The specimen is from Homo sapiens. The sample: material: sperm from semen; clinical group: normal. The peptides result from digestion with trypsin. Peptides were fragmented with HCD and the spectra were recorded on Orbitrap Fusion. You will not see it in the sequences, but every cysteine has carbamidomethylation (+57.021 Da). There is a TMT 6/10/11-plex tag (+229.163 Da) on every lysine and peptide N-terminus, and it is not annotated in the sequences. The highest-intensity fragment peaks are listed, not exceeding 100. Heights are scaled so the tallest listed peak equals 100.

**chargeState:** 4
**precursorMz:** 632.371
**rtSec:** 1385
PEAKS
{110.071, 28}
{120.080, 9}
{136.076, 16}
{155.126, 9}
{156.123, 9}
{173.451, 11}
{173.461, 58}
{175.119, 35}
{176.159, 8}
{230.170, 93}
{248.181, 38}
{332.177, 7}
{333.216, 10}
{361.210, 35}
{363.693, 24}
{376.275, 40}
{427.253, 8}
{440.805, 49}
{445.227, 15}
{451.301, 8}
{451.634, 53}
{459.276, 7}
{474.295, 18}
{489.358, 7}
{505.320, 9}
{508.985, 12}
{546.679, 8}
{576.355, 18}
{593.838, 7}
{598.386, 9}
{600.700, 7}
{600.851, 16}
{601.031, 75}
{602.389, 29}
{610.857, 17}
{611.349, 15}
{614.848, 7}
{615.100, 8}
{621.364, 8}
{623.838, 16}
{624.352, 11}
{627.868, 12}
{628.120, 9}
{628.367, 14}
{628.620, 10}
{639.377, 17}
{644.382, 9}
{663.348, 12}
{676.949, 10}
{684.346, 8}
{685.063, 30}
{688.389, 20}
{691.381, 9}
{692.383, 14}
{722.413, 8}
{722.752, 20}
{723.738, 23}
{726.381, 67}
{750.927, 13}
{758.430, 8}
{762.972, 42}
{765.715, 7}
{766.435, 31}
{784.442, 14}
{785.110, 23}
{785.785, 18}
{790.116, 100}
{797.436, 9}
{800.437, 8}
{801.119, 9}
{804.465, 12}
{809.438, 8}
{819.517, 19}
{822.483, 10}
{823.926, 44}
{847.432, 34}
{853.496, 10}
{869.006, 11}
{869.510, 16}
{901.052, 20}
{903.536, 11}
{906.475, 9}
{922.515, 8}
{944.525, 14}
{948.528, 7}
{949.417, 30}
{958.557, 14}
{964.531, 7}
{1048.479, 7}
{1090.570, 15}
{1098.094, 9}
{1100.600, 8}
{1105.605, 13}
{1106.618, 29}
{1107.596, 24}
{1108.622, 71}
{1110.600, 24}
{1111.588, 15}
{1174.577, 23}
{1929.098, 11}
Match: MLHDYIGDKDFKK
Estimated confidence: 0.99
Molecular formula: C105[13C]16H192N22[15N]4O29S; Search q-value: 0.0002
Matched peaks:
- 110.071: imm. H
- 120.080: imm. F
- 136.076: imm. Y
- 230.170: cleaved tag
- 333.216: a1
- 361.210: b1
- 363.693: b4++
- 376.275: y1
- 440.805: y3++
- 445.227: b5++
- 451.634: y5+++
- 474.295: b2
- 508.985: y7+++
- 546.679: y8+++
- 601.031: y9+++
- 611.349: b3
- 627.868: p-H2O++++
- 628.120: p-NH3++++
- 628.367: p-NH3++++ M+1
- 628.620: p-NH3++++ M+2
- 639.377: y10+++
- 676.949: y5++
- 685.063: y11+++
- 722.752: y12+++
- 726.381: b4
- 762.972: y7++
- 819.517: y8++
- 823.926: b10++
- 901.052: y9++
- 958.557: y10++
- 1174.577: b8